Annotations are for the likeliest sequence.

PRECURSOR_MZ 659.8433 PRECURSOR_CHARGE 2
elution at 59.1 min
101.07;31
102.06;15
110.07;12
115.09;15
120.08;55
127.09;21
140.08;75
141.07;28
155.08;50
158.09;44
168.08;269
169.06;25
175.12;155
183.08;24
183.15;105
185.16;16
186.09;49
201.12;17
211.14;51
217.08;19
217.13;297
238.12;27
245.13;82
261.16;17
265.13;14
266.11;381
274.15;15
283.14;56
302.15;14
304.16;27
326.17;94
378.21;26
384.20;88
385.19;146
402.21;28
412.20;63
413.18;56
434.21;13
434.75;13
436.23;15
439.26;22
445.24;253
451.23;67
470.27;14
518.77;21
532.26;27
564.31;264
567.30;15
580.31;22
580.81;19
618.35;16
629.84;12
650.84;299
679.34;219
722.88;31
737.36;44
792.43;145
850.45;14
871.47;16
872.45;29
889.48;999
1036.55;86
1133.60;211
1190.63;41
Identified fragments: a1 = 101.07, Imm-E = 102.06, Imm-F = 120.08, internal GP-CO = 127.09, internal GP = 155.08, a2 = 158.09, b2-H2O = 168.08, b2-NH3 = 169.06, y1 = 175.12, internal PL-CO = 183.15, b2 = 186.09, internal PL = 211.14, internal PF-CO = 217.13, internal PF = 245.13, b3-H2O = 265.13, b3-NH3 = 266.11, b3 = 283.14, internal GPF = 302.15, y2 = 304.16, internal PLD = 326.17, b4-H2O = 412.20, b4-NH3 = 413.18, y3-NH3 = 434.21, y7-H2O^2+ = 436.23, internal PLDL = 439.26, y7^2+ = 445.24, y3 = 451.23, y8^2+ = 518.77, y4 = 564.31, y9^2+ = 567.30, p-H2O^2+ = 650.84, y5 = 679.34, b7-H2O = 737.36, y6 = 792.43, b8-H2O = 850.45, y7-H2O = 871.47, y7-NH3 = 872.45, y7 = 889.48, y8 = 1036.55, y9 = 1133.60, y10 = 1190.63
Likeliest peptide: QGPFPLDLFER (prob. 99%)
Precursor mass error: +0.2 ppm; Intensity explained: 87%; Taxon: Frankia alni; Measured neutral mass: 1317.672 Da; Stretches of unproven order: none

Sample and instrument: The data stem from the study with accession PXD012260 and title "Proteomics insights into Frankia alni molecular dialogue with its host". Biological source: Frankia alni ACN14a. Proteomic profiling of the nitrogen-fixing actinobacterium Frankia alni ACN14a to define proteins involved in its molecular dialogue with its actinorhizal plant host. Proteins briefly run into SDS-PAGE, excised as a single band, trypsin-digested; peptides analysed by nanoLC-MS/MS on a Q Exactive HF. Sample details: strain: ACN14a. Proteins were cut into peptides with trypsin.